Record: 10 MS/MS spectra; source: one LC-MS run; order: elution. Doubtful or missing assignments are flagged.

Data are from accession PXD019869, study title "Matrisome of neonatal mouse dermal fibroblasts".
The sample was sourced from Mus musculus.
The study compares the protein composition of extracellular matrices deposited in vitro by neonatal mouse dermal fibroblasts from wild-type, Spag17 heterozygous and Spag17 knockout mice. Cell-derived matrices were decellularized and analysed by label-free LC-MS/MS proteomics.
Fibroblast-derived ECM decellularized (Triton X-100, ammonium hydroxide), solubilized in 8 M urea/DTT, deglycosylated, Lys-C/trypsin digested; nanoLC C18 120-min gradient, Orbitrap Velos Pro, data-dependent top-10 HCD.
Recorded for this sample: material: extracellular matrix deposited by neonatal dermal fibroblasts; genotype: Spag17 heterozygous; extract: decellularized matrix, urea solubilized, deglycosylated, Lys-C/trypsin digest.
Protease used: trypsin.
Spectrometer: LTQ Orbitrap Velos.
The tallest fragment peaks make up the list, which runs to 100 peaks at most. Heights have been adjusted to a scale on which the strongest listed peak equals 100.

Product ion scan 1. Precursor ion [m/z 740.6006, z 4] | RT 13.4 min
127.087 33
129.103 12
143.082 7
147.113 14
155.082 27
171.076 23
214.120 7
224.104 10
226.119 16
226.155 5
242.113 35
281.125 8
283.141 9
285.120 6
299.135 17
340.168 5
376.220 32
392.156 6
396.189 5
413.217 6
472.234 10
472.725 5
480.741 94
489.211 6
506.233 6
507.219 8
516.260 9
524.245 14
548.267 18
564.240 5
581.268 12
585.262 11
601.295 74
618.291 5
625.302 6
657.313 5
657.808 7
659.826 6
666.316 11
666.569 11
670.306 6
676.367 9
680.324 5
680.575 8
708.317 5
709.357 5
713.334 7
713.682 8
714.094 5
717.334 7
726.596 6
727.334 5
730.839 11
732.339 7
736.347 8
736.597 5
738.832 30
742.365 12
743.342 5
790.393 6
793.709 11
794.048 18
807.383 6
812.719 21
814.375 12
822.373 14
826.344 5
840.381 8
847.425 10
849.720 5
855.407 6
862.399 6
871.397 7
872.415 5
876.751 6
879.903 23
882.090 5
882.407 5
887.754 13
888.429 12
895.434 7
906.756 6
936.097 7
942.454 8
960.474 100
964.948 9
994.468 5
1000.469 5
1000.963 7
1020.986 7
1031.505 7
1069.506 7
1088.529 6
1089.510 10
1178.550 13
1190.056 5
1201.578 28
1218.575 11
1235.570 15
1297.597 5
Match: GPSGPQGPSGPP(ox)GPKGNSGEP(ox)GAP(ox)GNKGDTGAK (low, 60%); or something unlisted (low, 40%)
Interpreted peaks:
127.087  a2
129.103  y1-H2O
143.082  int P(ox)G-CO
147.113  y1
155.082  b2
171.076  int P(ox)G
214.120  a3
224.104  b3-H2O
226.119  int PQ
226.155  int PK
242.113  b3
281.125  b4-H2O
283.141  int GPQ
285.120  int P(ox)GN
299.135  b4
376.220  y4
396.189  b5
413.217  int P(ox)GNK
472.234  y10-NH3++
480.741  y10++
506.233  b6-H2O
507.219  b6-NH3
516.260  y11++
524.245  b6
548.267  y6
564.240  b7-NH3
581.268  b7
585.262  int P(ox)GNKGD
601.295  y13++
676.367  y7
680.324  y30++++
680.575  y30++++ isotope
713.334  y23+++
732.339  y24+++
736.347  precursor-NH3++++
736.597  precursor-NH3++++ isotope
790.393  y8
793.709  y26+++
794.048  y26+++ isotope
812.719  y27+++
814.375  y18-H2O++
822.373  b10
847.425  y9
855.407  y28+++
871.397  b20-NH3++
879.903  b20++
887.754  y29+++
906.756  y30+++
942.454  y10-H2O
960.474  y10
964.948  b22++
1000.469  b23++
1000.963  b23++ isotope
1020.986  y22++
1031.505  y11
1069.506  y23++
1088.529  y12
1089.510  b13
1190.056  y26++
1201.578  y13
1218.575  y27++
1297.597  b15-NH3

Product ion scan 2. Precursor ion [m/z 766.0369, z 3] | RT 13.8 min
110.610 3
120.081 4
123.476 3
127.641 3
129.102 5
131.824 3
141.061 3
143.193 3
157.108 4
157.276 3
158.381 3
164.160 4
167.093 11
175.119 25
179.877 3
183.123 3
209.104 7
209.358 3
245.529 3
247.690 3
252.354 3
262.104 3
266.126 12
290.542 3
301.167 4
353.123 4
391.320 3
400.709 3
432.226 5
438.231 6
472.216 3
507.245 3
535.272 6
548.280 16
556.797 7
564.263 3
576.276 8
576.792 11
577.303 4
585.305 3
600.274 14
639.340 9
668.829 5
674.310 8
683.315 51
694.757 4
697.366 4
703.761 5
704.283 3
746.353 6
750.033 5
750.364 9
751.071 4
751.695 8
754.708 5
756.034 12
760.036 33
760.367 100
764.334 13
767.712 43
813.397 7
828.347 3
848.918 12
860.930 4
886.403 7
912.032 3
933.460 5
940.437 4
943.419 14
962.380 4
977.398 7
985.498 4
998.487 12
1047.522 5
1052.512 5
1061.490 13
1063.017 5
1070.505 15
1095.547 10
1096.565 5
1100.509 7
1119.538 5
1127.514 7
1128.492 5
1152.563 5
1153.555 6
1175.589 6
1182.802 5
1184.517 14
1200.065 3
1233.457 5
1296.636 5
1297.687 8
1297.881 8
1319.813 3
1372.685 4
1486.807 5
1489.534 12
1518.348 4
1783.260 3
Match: RGSP(ox)GEAGSAGP(ox)AGPP(ox)GLRGSP(ox)GSR (very low, 35%); or something unlisted (moderate, 65%)
Interpreted peaks:
157.108  y1-H2O
175.119  y1
301.167  b3
432.226  y4
472.216  b11++
548.280  y11-NH3++
556.797  y11++
564.263  b13++
576.276  y6
576.792  y12-NH3++
585.305  y12++
600.274  b6
668.829  y14-NH3++
760.036  precursor-H2O+++
760.367  precursor-NH3+++
813.397  y18++
848.918  y19++
860.930  b19++
886.403  b10
943.419  b11
998.487  y22++
1052.512  b24-H2O++
1061.490  b24++
1070.505  y24++
1095.547  y11-NH3
1127.514  b13
1152.563  y12-NH3
1184.517  b14

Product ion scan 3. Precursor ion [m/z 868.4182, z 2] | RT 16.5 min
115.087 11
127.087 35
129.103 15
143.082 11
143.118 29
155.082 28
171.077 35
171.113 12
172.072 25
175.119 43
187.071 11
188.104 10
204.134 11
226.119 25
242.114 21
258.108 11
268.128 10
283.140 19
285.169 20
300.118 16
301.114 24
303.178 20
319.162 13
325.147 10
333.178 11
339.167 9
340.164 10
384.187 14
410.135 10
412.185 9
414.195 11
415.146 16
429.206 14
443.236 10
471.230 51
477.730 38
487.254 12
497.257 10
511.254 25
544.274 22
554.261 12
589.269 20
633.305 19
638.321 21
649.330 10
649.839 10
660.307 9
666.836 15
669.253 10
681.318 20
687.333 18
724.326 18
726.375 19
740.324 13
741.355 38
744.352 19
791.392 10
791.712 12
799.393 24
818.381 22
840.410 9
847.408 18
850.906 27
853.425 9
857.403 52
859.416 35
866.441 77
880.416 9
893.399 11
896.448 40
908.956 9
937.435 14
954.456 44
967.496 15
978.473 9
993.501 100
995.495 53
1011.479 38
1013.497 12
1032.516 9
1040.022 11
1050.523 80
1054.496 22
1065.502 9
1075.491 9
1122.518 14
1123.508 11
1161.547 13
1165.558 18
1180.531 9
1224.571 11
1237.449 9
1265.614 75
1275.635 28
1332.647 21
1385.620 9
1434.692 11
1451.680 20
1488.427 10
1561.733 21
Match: GARGEP(ox)GPSGLP(ox)GPP(ox)GER (very low, 35%); or something unlisted (moderate, 65%)
Interpreted peaks:
175.119  y1
242.114  int GPS
268.128  int P(ox)GP
285.169  b3
300.118  int GEP(ox)
412.185  int P(ox)GPSG
443.236  a5
471.230  b5
554.261  y5-NH3
633.305  y13++
724.326  y7-NH3
741.355  y7
859.416  precursor-H2O++
967.496  a11
978.473  b11-NH3
995.495  b11
1165.558  b13
1265.614  y13
1451.680  y15
1561.733  b17

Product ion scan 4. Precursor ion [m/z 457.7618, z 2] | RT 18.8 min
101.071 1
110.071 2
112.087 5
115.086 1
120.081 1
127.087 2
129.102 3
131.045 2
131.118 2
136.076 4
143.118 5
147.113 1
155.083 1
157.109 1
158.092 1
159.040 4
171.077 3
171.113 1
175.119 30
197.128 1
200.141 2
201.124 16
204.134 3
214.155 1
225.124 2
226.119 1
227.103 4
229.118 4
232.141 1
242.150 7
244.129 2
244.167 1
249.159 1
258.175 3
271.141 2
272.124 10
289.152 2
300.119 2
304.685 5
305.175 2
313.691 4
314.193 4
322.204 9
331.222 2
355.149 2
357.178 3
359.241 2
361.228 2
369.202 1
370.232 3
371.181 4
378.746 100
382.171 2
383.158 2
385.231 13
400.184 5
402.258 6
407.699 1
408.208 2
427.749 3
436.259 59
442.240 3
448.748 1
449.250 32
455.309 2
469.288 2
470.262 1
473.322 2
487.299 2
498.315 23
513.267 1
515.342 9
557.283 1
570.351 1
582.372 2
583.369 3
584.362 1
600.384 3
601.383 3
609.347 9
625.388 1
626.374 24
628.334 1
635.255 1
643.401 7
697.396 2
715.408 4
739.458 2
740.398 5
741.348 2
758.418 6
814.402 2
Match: (carb)-DIQLARR (high, 85%); or something unlisted (very low, 15%)
Error: -0.3 ppm
Cleavages seen: 6 of 6
Interpreted peaks:
101.071  immonium Q
112.087  immonium R-NH3
131.045  a1
157.109  y1-H2O
158.092  y1-NH3
159.040  b1
175.119  y1
214.155  int IQ-CO
242.150  int IQ
244.129  a2
258.175  y4++
272.124  b2
313.691  y5-NH3++
314.193  y2-NH3
322.204  y5++
331.222  y2
370.232  y6-NH3++
378.746  y6++
382.171  b3-H2O
383.158  b3-NH3
385.231  y3-NH3
400.184  b3
402.258  y3
449.250  precursor-NH3++
469.288  int QLAR
498.315  y4-NH3
513.267  b4
515.342  y4
626.374  y5-NH3
643.401  y5
739.458  y6-NH3

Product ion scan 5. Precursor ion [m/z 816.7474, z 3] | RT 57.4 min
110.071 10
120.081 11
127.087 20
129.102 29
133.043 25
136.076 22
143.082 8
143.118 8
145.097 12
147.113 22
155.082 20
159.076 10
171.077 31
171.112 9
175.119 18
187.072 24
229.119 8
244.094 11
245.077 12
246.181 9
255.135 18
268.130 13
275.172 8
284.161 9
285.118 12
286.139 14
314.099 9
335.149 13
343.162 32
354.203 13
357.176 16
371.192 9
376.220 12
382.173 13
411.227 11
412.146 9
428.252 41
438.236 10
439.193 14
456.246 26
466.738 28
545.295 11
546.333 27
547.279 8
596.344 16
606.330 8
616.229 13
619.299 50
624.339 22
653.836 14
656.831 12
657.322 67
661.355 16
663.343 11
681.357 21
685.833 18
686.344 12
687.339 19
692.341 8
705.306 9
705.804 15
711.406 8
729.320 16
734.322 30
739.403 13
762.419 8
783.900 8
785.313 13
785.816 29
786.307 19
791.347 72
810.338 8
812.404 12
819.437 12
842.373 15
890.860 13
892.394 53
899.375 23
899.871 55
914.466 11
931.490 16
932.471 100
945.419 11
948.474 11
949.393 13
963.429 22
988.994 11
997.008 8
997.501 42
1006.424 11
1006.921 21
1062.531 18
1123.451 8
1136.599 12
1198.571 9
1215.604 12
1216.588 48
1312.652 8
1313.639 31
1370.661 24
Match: GEVGLP(ox)GLSGPVGPP(ox)GNP(ox)GTNGLTGAK (low, 40%); or something unlisted (low, 60%)
Interpreted peaks:
129.102  y1-H2O
147.113  y1
159.076  a2
187.072  b2
268.130  b3-H2O
275.172  y3
286.139  b3
343.162  b4
376.220  y4
428.252  a5
438.236  b5-H2O
456.246  b5
546.333  y6
656.831  y14++
711.406  a8
739.403  b8
914.466  y10-NH3
931.490  y10
997.008  y22++
1136.599  b13
1198.571  y13-NH3
1215.604  y13
1312.652  y14

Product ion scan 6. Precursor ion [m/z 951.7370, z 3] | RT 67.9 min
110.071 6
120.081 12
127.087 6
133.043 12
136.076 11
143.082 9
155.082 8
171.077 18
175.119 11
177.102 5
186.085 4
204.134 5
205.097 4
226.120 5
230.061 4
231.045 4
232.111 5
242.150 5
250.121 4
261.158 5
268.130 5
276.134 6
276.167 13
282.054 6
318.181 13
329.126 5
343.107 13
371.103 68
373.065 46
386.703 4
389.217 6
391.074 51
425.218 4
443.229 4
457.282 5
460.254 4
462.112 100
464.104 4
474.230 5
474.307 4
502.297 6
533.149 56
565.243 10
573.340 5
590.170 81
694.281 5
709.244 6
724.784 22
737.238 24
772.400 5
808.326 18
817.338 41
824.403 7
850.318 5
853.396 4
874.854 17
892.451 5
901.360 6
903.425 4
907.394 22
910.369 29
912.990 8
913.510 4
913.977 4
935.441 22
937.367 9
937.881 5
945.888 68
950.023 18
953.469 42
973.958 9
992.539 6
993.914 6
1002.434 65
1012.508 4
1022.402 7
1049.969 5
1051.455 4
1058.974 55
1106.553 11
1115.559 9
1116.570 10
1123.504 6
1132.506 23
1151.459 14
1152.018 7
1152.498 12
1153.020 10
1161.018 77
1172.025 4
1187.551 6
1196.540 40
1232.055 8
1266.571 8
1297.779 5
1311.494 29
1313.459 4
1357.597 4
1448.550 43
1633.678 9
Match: C(pyrocam)SC(cam)AAGFLLAADGKHC(cam)EDVNEC(cam)ETR (moderate, 75%); or something unlisted (very low, 25%)
Interpreted peaks:
110.071  immonium H
120.081  immonium F
133.043  immonium C(cam)
143.082  int AA
175.119  y1
177.102  int GF-CO
205.097  int GF
231.045  b2
261.158  int FL
276.134  int AGF
276.167  y2
318.181  int GFL
373.065  b3-H2O
389.217  int AGFL
391.074  b3
462.112  b4
533.149  b5
565.243  y4
590.170  b6
694.281  y5
709.244  a7
724.784  y11++
737.238  b7
808.326  y6
817.338  y13++
850.318  b8
874.854  y14++
901.360  y15-H2O++
907.394  y7
910.369  y15++
937.367  y16-NH3++
945.888  y16++
993.914  y17-NH3++
1002.434  y17++
1049.969  y18-H2O++
1058.974  y18++
1123.504  y19-H2O++
1132.506  y19++
1151.459  y9
1152.018  y20-H2O++
1152.498  y20-NH3++
1161.018  y20++
1196.540  y21++
1232.055  y22++
1311.494  y10
1448.550  y11
1633.678  y13

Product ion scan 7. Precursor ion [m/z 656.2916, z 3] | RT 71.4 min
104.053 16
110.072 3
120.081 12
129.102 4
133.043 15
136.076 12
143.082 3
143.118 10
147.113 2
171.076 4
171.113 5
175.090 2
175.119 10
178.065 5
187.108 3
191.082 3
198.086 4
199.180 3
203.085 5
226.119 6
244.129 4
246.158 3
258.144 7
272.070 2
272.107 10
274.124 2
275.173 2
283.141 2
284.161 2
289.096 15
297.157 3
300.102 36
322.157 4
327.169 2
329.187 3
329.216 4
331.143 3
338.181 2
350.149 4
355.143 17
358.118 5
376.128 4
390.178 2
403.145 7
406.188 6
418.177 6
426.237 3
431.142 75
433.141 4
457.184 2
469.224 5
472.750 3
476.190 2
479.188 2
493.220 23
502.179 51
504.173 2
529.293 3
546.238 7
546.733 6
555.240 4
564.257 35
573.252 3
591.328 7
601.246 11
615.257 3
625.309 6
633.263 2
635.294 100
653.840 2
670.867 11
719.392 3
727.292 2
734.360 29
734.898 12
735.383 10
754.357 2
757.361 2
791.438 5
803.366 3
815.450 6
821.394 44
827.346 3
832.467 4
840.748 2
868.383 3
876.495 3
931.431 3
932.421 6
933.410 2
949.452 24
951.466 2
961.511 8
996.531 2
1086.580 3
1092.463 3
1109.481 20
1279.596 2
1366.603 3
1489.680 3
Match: C(pyrocam)GVMAVSGLC(cam)QSVAASC(cam)AR (moderate, 75%); or something unlisted (very low, 25%)
Interpreted peaks:
104.053  immonium M
133.043  immonium C(cam)
143.082  int AA
143.118  int AV-CO
171.113  int AV
175.090  int MA-CO
175.119  y1
187.108  int VS
203.085  int MA
226.119  int VSG-H2O
244.129  int VSG
246.158  y2
258.144  int AVS
272.107  a3
274.124  int LC(cam)
289.096  int C(cam)Q
300.102  b3
331.143  int GLC(cam)
358.118  int C(cam)QS-H2O
376.128  int C(cam)QS
403.145  a4
406.188  y3
418.177  int SGLC(cam)
431.142  b4
476.190  y4-NH3
493.220  y4
502.179  b5
546.733  y10-NH3++
555.240  y10++
564.257  y5
573.252  a6
601.246  b6
635.294  y6
727.292  b8-H2O
734.360  y7
821.394  y8
932.421  y9-NH3
949.452  y9
1092.463  y10-NH3
1109.481  y10
1279.596  y12

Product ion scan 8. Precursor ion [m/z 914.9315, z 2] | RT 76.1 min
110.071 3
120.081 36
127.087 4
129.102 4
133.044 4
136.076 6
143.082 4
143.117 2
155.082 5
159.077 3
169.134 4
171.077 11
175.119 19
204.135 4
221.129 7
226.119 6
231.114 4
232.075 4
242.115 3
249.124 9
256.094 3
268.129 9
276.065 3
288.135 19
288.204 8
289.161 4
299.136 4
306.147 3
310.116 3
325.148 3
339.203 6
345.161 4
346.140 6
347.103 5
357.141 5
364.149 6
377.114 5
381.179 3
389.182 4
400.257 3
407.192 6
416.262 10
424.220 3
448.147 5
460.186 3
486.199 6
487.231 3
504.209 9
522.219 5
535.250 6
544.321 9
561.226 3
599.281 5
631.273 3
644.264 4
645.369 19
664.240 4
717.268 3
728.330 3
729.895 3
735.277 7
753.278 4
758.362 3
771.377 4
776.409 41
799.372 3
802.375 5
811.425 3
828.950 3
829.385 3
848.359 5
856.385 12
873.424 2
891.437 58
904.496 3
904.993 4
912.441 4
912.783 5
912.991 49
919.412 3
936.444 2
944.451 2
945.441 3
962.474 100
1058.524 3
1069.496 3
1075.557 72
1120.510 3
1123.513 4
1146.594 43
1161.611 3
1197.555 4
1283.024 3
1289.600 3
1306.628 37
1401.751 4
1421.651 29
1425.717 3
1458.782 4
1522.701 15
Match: GTFTDC(cam)ALAN(deam)MTQQIR picked at isotope +1 (high, 90%)
Cleavages seen: 14 of 15
Interpreted peaks:
120.081  immonium F
133.044  immonium C(cam)
159.077  b2
175.119  y1
221.129  int TF-CO
231.114  int TF-H2O
232.075  int C(cam)A
249.124  int TF
276.065  int DC(cam)
288.135  b3-H2O
288.204  y2
306.147  b3
345.161  int C(cam)AL
346.140  int FTD-H2O
347.103  int DC(cam)A
364.149  int FTD
377.114  int TDC(cam)
389.182  b4-H2O
407.192  b4
416.262  y3
448.147  int TDC(cam)A
460.186  int DC(cam)AL
504.209  b5-H2O
522.219  b5
544.321  y4
645.369  y5
664.240  b6-H2O
735.277  b7-H2O
776.409  y6
848.359  b8-H2O
873.424  y7-H2O
891.437  y7
945.441  y8-NH3
962.474  y8
1058.524  y9-NH3
1075.557  y9
1146.594  y10
1289.600  y11-NH3
1306.628  y11
1421.651  y12
1522.701  y13

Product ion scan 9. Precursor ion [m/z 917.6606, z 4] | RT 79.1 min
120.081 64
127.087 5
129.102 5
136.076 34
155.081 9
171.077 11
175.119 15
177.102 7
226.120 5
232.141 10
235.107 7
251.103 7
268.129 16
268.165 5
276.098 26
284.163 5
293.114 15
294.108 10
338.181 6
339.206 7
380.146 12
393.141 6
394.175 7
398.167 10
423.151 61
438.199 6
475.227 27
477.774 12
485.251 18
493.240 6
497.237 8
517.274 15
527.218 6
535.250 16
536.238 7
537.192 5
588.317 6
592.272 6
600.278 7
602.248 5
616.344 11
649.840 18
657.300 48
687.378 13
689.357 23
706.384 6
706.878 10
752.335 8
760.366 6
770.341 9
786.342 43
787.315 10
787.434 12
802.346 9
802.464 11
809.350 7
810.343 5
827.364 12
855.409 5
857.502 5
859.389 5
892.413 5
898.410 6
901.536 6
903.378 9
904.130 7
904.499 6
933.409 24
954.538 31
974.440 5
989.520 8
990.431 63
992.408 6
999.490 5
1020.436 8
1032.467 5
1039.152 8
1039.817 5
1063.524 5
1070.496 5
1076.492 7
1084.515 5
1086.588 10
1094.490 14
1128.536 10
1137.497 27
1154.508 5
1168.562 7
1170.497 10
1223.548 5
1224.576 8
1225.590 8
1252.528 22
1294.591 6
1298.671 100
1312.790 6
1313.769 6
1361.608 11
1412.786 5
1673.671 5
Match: GSQGSQGPAGPP(ox)GPP(ox)GPP(ox)GPP(ox)GVSGGGYDFGFEGDFYR (very low, 25%); or something unlisted (moderate, 75%)
Interpreted peaks:
120.081  immonium F
136.076  immonium Y
175.119  y1
226.120  int GPA
268.129  int GPP(ox)
338.181  y2
393.141  int GGYD
438.199  int P(ox)GPP(ox)G
485.251  y3
493.240  int PAGPP(ox)G
527.218  b6-H2O
535.250  int PP(ox)GPP(ox)G
600.278  y4
602.248  b7
657.300  y5
752.335  b9-H2O
770.341  b9
786.342  y6
809.350  b10-H2O
810.343  b10-NH3
827.364  b10
933.409  y7
990.431  y8
1020.436  y19++
1094.490  b13
1137.497  y9
1252.528  y10
1361.608  b16

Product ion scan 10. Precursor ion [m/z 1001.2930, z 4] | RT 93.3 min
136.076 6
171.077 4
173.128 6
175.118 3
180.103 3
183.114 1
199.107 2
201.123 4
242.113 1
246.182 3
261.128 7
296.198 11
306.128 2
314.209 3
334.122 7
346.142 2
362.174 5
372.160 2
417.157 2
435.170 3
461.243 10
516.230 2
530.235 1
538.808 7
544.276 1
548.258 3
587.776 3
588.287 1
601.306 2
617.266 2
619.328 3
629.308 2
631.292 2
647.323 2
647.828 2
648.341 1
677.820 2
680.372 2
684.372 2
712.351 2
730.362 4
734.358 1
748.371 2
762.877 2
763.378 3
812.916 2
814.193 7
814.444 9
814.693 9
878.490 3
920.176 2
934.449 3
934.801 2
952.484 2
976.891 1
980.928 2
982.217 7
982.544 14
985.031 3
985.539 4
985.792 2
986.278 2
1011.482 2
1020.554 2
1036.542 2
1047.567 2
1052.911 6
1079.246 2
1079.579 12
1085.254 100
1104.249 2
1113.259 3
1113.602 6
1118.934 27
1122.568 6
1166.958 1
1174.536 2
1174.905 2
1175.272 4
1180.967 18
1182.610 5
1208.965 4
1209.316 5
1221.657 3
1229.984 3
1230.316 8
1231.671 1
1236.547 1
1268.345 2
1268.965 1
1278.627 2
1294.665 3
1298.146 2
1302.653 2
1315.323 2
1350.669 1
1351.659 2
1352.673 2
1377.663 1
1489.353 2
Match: VTIM(ox)WTPPDSVVSGYRVEVLPVSLPGEHGQRLPVNR picked at isotope +1 (high, 90%)
Cleavages seen: 14 of 35
Interpreted peaks:
136.076  immonium Y
173.128  a2
175.118  y1
183.114  b2-H2O
199.107  int TP
201.123  b2
261.128  int IM(ox)
296.198  b3-H2O
306.128  int M(ox)W-CO
314.209  b3
334.122  int M(ox)W
362.174  int TIM(ox)
417.157  int M(ox)WT-H2O
435.170  int M(ox)WT
461.243  b4
538.808  y9++
548.258  int TIM(ox)W
619.328  a5
629.308  b5-H2O
647.323  b5
680.372  y12++
684.372  b6-CH4SO
730.362  b6-H2O
748.371  b6
878.490  y16++
920.176  y25+++
982.217  y27+++
982.544  y27+++ isotope
985.031  precursor-CH4SO++++
1020.554  y28+++
1052.911  y29+++
1085.254  y30+++
1118.934  y31+++
1180.967  y32+++
1221.657  b22++
1229.984  y33+++
1230.316  y33+++ isotope